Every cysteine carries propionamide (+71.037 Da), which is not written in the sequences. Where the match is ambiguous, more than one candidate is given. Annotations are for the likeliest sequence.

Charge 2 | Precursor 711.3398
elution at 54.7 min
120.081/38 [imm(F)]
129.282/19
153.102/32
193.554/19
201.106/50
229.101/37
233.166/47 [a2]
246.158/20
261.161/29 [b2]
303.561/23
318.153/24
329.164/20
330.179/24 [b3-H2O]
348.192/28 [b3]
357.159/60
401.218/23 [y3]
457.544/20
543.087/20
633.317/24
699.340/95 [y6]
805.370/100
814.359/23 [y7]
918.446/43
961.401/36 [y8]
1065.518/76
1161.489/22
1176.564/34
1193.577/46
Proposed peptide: LFSLM[Oxidation]DPNSPER
ID confidence: 0.98
Modified residues: oxidation on M5 | Precursor mass error: -0.4 ppm | Bonds covered: 6 of 11 | Protein: Golgi to ER traffic protein 4 homolog (GET4, Q0P5I8) | Taxon: Bos taurus
Probably co-isolated: PMQFLGDEETVR/2 at m/z 711.34, with b2 229.101, b3 357.159, y5 633.317, y7 805.370, y8 918.446, y9 1065.518, y10 1193.577

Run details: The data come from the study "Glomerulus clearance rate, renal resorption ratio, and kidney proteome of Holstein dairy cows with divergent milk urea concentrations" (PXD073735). The sample was prepared from Bos taurus. Recorded for this sample: strain: German Holstein; material: kidney cortex and medulla; medium: total mixed ration, 15% crude protein. The peptides come from proteins digested with trypsin. The data come from Q Exactive HF.